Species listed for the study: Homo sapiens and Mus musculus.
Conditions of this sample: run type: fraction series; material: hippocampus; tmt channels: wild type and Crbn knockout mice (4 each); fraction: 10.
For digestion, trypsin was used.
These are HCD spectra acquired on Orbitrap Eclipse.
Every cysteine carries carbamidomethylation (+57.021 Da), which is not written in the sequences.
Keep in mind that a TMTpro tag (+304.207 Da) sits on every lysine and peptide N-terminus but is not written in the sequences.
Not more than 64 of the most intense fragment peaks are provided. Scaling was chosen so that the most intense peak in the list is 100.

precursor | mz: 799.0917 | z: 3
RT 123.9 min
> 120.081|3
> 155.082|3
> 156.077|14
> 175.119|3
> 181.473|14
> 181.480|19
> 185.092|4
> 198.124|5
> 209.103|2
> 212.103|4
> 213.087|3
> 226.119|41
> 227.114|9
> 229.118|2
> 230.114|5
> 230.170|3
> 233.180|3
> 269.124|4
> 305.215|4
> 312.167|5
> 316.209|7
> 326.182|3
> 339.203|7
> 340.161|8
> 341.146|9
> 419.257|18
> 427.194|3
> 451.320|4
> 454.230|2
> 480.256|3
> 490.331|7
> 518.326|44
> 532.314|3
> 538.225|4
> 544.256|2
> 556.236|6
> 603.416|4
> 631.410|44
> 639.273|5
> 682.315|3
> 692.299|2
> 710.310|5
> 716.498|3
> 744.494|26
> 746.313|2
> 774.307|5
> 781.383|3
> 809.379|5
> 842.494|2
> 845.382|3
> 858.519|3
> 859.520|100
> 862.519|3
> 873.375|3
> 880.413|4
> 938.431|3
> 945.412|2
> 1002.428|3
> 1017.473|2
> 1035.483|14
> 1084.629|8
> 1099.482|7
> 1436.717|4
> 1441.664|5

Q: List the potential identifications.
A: NVLLDPQLVPGGGASEM(+15.99)AVAH 99%

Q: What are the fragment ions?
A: y1 at 156.077, y2 at 227.114, y3 at 326.182, y5 at 544.256, y10 at 945.412, y11 at 1002.428, y12 at 1099.482, b1 at 419.257, b2 at 518.326, b3 at 631.410, b4 at 744.494, b5 at 859.520, b7 at 1084.629, y2-H2O at 209.103, y5-CH4SO at 480.256, y11-CH4SO at 938.431, y12-CH4SO at 1035.483, b5-NH3 at 842.494, a2 at 490.331, a3 at 603.416, a4 at 716.498, PG internal at 155.082, DP-CO internal at 185.092, PQ-CO internal at 198.124, PGG internal at 212.103, DP internal at 213.087, PQ internal at 226.119, LD internal at 229.118, PGGG internal at 269.124, PQL internal at 339.203, PGGGA internal at 340.161, DPQ internal at 341.146, PGGGAS internal at 427.194, LDPQ internal at 454.230, intact tag at 305.215

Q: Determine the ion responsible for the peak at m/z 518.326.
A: m/z 518.326 represents b2, namely the first 2 residues (NV), charge 1+.

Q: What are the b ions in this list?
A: b1, b2, b3, b4, b5 and b7.